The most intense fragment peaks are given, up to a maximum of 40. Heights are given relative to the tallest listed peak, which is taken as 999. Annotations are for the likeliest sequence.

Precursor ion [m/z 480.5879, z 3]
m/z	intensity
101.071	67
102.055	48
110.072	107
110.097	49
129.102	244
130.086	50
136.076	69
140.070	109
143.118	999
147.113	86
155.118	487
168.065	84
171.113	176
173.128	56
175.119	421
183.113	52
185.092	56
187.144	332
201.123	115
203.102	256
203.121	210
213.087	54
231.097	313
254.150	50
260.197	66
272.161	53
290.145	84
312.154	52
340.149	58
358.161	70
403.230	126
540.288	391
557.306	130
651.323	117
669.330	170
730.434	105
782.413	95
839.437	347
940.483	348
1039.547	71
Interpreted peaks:
102.055 immonium E
110.072 immonium H
143.118 a2
171.113 b2
173.128 VT-CO internal
175.119 y1
183.113 VT-H2O internal
201.123 VT internal
203.102 TE-CO internal
213.087 TE-H2O internal
231.097 TE internal
254.150 b3-H2O
272.161 b3
290.145 y2
403.230 y3
540.288 y4
651.323 y5-H2O
669.330 y5
782.413 y6
839.437 y7
940.483 y8
1039.547 y9
Putative peptide: GITEVTGLEHIDR - 0.99
Precursor mass error: +0.2 ppm
Matched intensity: 66%
Cleavages seen: 11 of 12
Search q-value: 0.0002
Order not shown by the fragments: G1-I2

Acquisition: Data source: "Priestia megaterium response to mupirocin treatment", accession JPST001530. The sample was obtained from Priestia megaterium NBRC 15308 = ATCC 14581. Experimental condition: strain: NBRC 15308 (ATCC 14581). For digestion, trypsin was used. Spectra were acquired on Q Exactive.